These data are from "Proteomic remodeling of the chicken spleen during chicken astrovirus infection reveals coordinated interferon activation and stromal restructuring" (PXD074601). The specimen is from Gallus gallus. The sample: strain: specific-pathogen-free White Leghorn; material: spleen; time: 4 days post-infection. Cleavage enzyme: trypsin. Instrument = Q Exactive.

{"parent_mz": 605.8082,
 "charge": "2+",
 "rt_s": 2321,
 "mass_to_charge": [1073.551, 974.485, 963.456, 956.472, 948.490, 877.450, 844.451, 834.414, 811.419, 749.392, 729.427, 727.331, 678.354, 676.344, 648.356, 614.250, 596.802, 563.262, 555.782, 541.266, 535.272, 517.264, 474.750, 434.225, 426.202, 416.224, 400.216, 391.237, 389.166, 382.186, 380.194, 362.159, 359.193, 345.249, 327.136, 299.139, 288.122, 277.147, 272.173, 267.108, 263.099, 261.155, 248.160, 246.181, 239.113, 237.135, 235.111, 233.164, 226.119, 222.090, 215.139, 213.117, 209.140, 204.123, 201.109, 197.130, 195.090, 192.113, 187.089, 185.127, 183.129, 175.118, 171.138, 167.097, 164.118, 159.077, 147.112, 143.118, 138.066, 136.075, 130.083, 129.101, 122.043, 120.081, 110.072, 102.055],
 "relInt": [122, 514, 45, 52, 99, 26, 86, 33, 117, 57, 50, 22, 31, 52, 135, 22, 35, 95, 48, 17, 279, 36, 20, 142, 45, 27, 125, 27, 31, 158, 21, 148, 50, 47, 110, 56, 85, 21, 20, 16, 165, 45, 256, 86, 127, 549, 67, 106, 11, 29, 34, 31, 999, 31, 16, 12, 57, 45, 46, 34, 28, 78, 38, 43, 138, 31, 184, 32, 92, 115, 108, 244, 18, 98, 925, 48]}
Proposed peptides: {"HVYYITGETK": "confident, 99%"}
Modified residues: none
Precursor mass error: -0.9 ppm
Cleavages seen: 9 of 9
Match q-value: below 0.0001
Species: Gallus gallus
Residues whose order the peaks leave open: none
Marked peaks: 209.140 is a2, 110.072 is Imm-H, 237.135 is b2, 974.485 is y8, 535.272 is y5, 248.160 is y2, 129.101 is y1-H2O, 147.112 is y1, 382.186 is b3-H2O, 434.225 is y4, 648.356 is y6, 1073.551 is y9, 811.419 is y7, 136.075 is Imm-Y, 327.136 is int(YY), 563.262 is b4, 299.139 is int(YY-CO), 956.472 is y8-H2O, 676.344 is b5, 359.193 is y3-H2O, 102.055 is Imm-E, 963.456 is b8, 426.202 is int(VYY), 517.264 is y5-H2O, 596.802 is parent-H2O²⁺, 215.139 is int(IT), 834.414 is b7, 159.077 is int(TG), 389.166 is int(TGET), 380.194 is b6-H2O²⁺, 541.266 is int(YYIT), 197.130 is int(IT-H2O)